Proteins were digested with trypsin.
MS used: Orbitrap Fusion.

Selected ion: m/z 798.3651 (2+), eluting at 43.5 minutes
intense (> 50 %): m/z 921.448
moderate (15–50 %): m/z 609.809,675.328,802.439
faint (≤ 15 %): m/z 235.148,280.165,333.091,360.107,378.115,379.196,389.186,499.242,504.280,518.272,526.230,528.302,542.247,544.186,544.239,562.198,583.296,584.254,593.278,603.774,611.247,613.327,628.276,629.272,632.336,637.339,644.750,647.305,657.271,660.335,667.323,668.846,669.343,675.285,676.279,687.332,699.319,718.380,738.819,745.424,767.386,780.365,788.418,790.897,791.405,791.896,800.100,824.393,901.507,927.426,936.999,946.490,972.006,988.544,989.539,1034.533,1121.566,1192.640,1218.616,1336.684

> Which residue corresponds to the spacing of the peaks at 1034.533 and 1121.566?
The peaks are 87.033 apart, matching serine (S) with residue mass 87.032.

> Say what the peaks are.
360.107 = b3-18 | 378.115 = b3 | 504.280 = y4-17 | 544.186 = b5-18 | 562.198 = b5 | 609.809 = y11^2+ | 628.276 = PGMDNL internal | 657.271 = b6-18 | 675.285 = b6 | 675.328 = y12^2+ | 824.393 = y7 | 921.448 = y8 | 1034.533 = y9 | 1121.566 = y10 | 1218.616 = y11

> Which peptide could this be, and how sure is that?
MDMPSIPGMDNLFK - 99%

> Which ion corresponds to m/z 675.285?
You are looking at b6 at m/z 675.285, which corresponds to the first 6 residues (MDMPSI), charge 1+.

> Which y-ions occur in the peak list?
y7, y8, y9, y10, y11 and y12.

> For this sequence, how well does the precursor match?
The theoretical m/z is 798.3670, which gives an error of -2.3 ppm.